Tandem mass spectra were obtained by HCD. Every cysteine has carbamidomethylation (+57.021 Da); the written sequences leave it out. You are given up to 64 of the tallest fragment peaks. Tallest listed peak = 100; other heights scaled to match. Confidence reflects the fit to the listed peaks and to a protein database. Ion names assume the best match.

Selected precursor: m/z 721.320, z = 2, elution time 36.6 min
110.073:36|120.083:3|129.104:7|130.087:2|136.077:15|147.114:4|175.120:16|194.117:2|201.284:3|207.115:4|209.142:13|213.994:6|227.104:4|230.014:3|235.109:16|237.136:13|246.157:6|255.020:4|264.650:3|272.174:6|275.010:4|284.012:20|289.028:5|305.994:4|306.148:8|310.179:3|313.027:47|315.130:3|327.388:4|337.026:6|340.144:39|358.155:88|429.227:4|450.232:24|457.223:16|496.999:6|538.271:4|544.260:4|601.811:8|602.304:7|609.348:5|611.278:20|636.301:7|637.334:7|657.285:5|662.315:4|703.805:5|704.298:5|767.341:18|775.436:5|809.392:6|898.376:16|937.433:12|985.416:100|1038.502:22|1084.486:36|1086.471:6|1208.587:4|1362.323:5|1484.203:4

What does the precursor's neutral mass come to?
Applying (m/z − 1.00728) × 2 yields 1440.625 Da.

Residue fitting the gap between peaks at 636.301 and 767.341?
That is a gap of 131.040, so it matches methionine (M) (residue mass 131.040).

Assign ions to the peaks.
Imm-H (110.07), Imm-Y (136.08), y1 (175.12), internal-HV-CO (209.14), internal-HV (237.14), b3-H2O (340.14), b3 (358.16), a4 (429.23), y4 (450.23), b4 (457.22), b5 (544.26), y11 2+ (611.28), y6 (636.30), b6-H2O (657.29), y7 (767.34), y8 (898.38), y9 (985.42), y10 (1084.49)

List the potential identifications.
GYHVSMMADSTSR 99%

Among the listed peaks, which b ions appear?
b3, b4 and b5.

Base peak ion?
m/z: 985.416 | Ion: y9 | Description: the last 9 residues (SMMADSTSR), charge 1+

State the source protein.
V-type proton ATPase catalytic subunit A (ATP6V1A, P38606), residues 341 to 353.